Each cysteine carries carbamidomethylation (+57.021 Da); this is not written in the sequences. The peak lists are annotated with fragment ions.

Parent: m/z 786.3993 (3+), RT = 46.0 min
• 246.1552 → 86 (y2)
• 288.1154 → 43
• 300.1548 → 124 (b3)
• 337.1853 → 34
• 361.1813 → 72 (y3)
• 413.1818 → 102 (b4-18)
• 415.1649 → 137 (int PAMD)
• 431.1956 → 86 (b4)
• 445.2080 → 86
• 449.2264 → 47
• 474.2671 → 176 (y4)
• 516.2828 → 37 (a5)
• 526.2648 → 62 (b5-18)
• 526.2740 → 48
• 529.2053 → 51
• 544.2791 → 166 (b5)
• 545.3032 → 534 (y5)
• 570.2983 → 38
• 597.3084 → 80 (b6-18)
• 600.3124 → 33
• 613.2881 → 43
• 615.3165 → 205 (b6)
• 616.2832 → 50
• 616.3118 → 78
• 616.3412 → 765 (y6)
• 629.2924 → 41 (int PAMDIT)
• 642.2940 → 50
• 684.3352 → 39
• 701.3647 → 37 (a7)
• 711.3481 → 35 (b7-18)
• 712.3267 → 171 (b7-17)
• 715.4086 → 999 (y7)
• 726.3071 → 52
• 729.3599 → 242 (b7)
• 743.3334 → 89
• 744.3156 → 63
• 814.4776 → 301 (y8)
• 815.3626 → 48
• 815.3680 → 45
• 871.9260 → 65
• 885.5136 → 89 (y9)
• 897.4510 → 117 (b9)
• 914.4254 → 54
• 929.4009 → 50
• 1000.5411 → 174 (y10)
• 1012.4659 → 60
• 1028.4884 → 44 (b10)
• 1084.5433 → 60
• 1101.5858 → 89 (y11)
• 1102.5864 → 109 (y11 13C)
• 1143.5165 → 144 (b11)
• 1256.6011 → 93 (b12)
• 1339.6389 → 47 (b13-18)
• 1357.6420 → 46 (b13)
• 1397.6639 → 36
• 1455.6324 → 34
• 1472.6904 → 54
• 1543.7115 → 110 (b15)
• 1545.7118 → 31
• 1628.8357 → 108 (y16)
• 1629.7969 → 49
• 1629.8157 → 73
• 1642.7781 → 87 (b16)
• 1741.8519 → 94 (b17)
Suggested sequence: EAVMLANPAMDITDAVVAALDAR
Match probability: 99%
Mods: none
Formula: C100H169N27O34S2
Bond coverage: 18 of 22
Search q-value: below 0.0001
Protein: OmpH-like outer membrane protein (CCNA_01991, A0A0H3C992)
Position in protein: 164-186
Species: Caulobacter vibrioides
Neutral mass: 2356.176 Da
Order not fixed by the main ion series: E1-V3, P8-A9, A22-R23

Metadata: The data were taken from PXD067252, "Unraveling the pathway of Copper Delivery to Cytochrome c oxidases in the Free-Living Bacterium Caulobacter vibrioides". Sampled organism(s): Caulobacter vibrioides NA1000. Sample details: strain: NA1000; material: whole cells. The sample was digested using trypsin. Instrument used: timsTOF Pro.